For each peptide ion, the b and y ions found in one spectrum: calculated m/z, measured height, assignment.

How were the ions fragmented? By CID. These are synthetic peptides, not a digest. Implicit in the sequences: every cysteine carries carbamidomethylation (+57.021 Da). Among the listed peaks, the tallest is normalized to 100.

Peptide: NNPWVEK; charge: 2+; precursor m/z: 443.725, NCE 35
* 147.113; 1 y1
* 229.093; 30 b2
* 276.155; 3 y2
* 281.155; 1 y4(2+)
* 326.146; 1 b3
* 329.682; 9 y5(2+)
* 375.224; 2 y3
* 386.703; 8 y6(2+)
* 512.225; 1 b4
* 561.303; 2 y4
* 611.294; 1 b5
* 658.356; 100 y5
* 740.336; 2 b6
* 772.399; 1 y6

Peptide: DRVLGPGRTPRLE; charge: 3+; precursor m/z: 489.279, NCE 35
* 148.060; 10 y1
* 186.106; 1 b3(2+)
* 209.126; 3 y3(2+)
* 242.648; 1 b4(2+)
* 257.653; 8 y4(2+)
* 261.145; 8 y2
* 271.158; 1 b5(2+)
* 272.135; 15 b2
* 308.177; 4 y5(2+)
* 319.685; 2 b6(2+)
* 348.195; 2 b7(2+)
* 371.204; 12 b3
* 386.227; 5 y6(2+)
* 414.738; 5 y7(2+)
* 417.246; 2 y3
* 426.246; 73 b8(2+)
* 463.264; 27 y8(2+)
* 476.770; 15 b9(2+)
* 484.288; 15 b4
* 514.298; 50 y4
* 525.296; 7 b10(2+)
* 541.309; 51 b5
* 548.317; 82 y10(2+)
* 597.851; 100 y11(2+)
* 615.346; 56 y5
* 638.362; 8 b6
* 659.889; 6 b12(2+)
* 695.383; 11 b7
* 771.447; 1 y6
* 828.469; 2 y7
* 851.485; 1 b8
* 925.521; 1 y8
* 982.543; 1 y9

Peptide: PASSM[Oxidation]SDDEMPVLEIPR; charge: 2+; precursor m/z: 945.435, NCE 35
* 272.172; 5 y2
* 343.161; 1 b4
* 385.256; 18 y3
* 490.197; 2 b5
* 514.298; 16 y4
* 542.297; 1 y9(2+)
* 577.229; 2 b6
* 627.382; 24 y5
* 657.324; 1 y11(2+)
* 692.256; 12 b7
* 726.451; 5 y6
* 774.358; 1 y13(2+)
* 807.283; 17 b8
* 817.874; 2 y14(2+)
* 823.504; 100 y7
* 861.390; 3 y15(2+)
* 896.908; 3 y16(2+)
* 936.325; 27 b9
* 954.544; 22 y8
* 1067.366; 22 b10
* 1083.587; 23 y9
* 1164.418; 3 b11
* 1198.614; 19 y10
* 1263.487; 11 b12
* 1313.641; 10 y11
* 1376.571; 8 b13
* 1400.673; 16 y12
* 1505.613; 12 b14
* 1547.708; 4 y13
* 1618.698; 12 b15
* 1634.740; 3 y14
* 1715.750; 1 b16
* 1721.772; 3 y15
* 1792.809; 1 y16

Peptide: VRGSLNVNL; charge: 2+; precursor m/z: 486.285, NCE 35
* 246.145; 47 y2
* 256.177; 4 b2
* 257.161; 1 b5(2+)
* 313.198; 1 b3
* 314.182; 2 b6(2+)
* 345.213; 8 y3
* 363.716; 17 b7(2+)
* 400.230; 2 b4
* 420.738; 77 b8(2+)
* 436.751; 1 y8(2+)
* 459.256; 5 y4
* 513.314; 10 b5
* 572.340; 1 y5
* 627.357; 27 b6
* 659.372; 1 y6
* 716.394; 3 y7
* 726.426; 100 b7
* 840.469; 15 b8
* 872.495; 1 y8

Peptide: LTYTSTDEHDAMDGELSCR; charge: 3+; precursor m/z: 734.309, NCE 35
* 215.139; 1 b2
* 268.136; 1 y4(2+)
* 335.150; 3 y2
* 361.169; 1 y6(2+)
* 378.202; 1 b3
* 422.182; 12 y3
* 479.250; 3 b4
* 484.202; 4 y8(2+)
* 524.733; 1 b9(2+)
* 535.266; 10 y4
* 566.282; 2 b5
* 582.246; 2 b10(2+)
* 617.765; 5 b11(2+)
* 645.764; 4 y11(2+)
* 664.308; 3 y5
* 667.330; 3 b6
* 683.285; 5 b12(2+)
* 710.285; 7 y12(2+)
* 721.330; 10 y6
* 740.798; 1 b13(2+)
* 767.798; 6 y13(2+)
* 769.309; 3 b14(2+)
* 782.357; 1 b7
* 818.322; 13 y14(2+)
* 833.831; 13 b15(2+)
* 836.357; 10 y7
* 861.838; 26 y15(2+)
* 890.373; 11 b16(2+)
* 911.399; 3 b8
* 912.362; 33 y16(2+)
* 933.889; 4 b17(2+)
* 967.397; 5 y8
* 993.894; 100 y17(2+)
* 1013.904; 2 b18(2+)
* 1038.434; 1 y9
* 1044.418; 15 y18(2+)
* 1048.458; 1 b9
* 1153.461; 1 y10
* 1163.485; 2 b10
* 1234.522; 3 b11
* 1290.520; 1 y11
* 1365.563; 1 b12
* 1419.563; 1 y12
* 1480.590; 1 b13
* 1666.654; 1 b15

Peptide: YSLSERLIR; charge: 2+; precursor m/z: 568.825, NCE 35
* 175.119; 29 y1
* 251.103; 14 b2
* 279.198; 33 y4(2+)
* 288.203; 9 y2
* 343.719; 3 y5(2+)
* 364.187; 1 b3
* 368.685; 1 b6(2+)
* 387.235; 8 y6(2+)
* 401.287; 21 y3
* 425.227; 1 b7(2+)
* 443.777; 14 y7(2+)
* 451.219; 3 b4
* 481.769; 1 b8(2+)
* 487.293; 18 y8(2+)
* 557.388; 27 y4
* 580.261; 2 b5
* 686.431; 3 y5
* 736.362; 14 b6
* 773.463; 6 y6
* 849.446; 19 b7
* 886.547; 3 y7
* 962.531; 100 b8
* 973.579; 1 y8

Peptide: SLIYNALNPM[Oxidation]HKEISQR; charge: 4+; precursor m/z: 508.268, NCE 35
* 152.092; 1 y2(2+)
* 175.119; 2 y1
* 195.608; 1 y3(2+)
* 201.123; 100 b2
* 252.150; 1 y4(2+)
* 254.149; 1 y6(3+)
* 303.178; 1 y2
* 314.207; 30 b3
* 381.198; 13 y9(3+)
* 390.210; 4 y3
* 419.212; 13 y10(3+)
* 449.249; 4 y7(2+)
* 456.907; 11 y11(3+)
* 466.911; 1 b12(3+)
* 477.271; 7 b4
* 480.586; 16 y12(3+)
* 503.294; 1 y4
* 518.600; 1 y13(3+)
* 522.766; 2 y8(2+)
* 547.620; 1 b14(3+)
* 571.293; 24 y9(2+)
* 572.954; 7 y14(3+)
* 576.631; 5 b15(3+)
* 591.314; 5 b5
* 610.649; 7 y15(3+)
* 628.314; 56 y10(2+)
* 632.336; 3 y5
* 635.816; 1 b11(2+)
* 648.344; 31 y16(3+)
* 662.351; 24 b6
* 684.856; 24 y11(2+)
* 720.375; 15 y12(2+)
* 760.431; 1 y6
* 764.385; 1 b13(2+)
* 775.435; 3 b7
* 777.396; 36 y13(2+)
* 858.928; 3 y14(2+)
* 864.443; 2 b15(2+)
* 889.478; 1 b8
* 897.490; 1 y7
* 928.472; 1 b16(2+)
* 1141.578; 1 y9

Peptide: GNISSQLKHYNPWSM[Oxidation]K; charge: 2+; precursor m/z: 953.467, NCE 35
* 285.156; 1 b3
* 294.148; 1 y2
* 372.188; 3 b4
* 381.180; 9 y3
* 414.732; 1 b8(2+)
* 459.220; 1 b5
* 483.262; 1 b9(2+)
* 567.260; 4 y4
* 587.278; 7 b6
* 621.815; 1 b11(2+)
* 660.332; 1 y10(2+)
* 664.312; 64 y5
* 670.341; 2 b12(2+)
* 700.362; 26 b7
* 724.361; 3 y11(2+)
* 763.381; 10 b13(2+)
* 767.877; 14 y12(2+)
* 778.355; 25 y6
* 806.897; 15 b14(2+)
* 811.393; 13 y13(2+)
* 828.457; 10 b8
* 867.935; 8 y14(2+)
* 880.415; 29 b15(2+)
* 924.957; 11 y15(2+)
* 941.419; 24 y7
* 965.516; 3 b9
* 1078.477; 74 y8
* 1128.580; 42 b10
* 1206.572; 27 y9
* 1242.623; 100 b11
* 1319.656; 12 y10
* 1339.675; 5 b12
* 1447.715; 1 y11
* 1525.755; 25 b13
* 1534.747; 4 y12
* 1612.787; 10 b14
* 1621.779; 2 y13
* 1759.822; 1 b15

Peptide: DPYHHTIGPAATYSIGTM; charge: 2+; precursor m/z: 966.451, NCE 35
* 308.127; 1 y3
* 376.150; 1 b3
* 421.212; 2 y4
* 508.244; 5 y5
* 513.209; 2 b4
* 545.259; 2 b10(2+)
* 580.778; 4 b11(2+)
* 631.302; 6 b12(2+)
* 650.268; 4 b5
* 671.307; 4 y6
* 710.350; 1 y14(2+)
* 712.833; 11 b13(2+)
* 751.316; 6 b6
* 756.349; 18 b14(2+)
* 772.355; 5 y7
* 778.880; 4 y15(2+)
* 812.891; 28 b15(2+)
* 841.402; 29 b16(2+)
* 843.392; 3 y8
* 860.412; 7 y16(2+)
* 864.400; 19 b7
* 891.926; 41 b17(2+)
* 908.938; 100 y17(2+)
* 914.429; 1 y9
* 921.421; 10 b8
* 1011.482; 6 y10
* 1018.474; 1 b9
* 1068.503; 19 y11
* 1089.511; 6 b10
* 1160.548; 14 b11
* 1181.587; 4 y12
* 1261.596; 6 b12
* 1282.635; 2 y13
* 1419.694; 2 y14
* 1424.659; 11 b13
* 1511.691; 3 b14
* 1556.753; 2 y15
* 1624.775; 1 b15
* 1681.797; 1 b16
* 1719.816; 1 y16
* 1782.845; 1 b17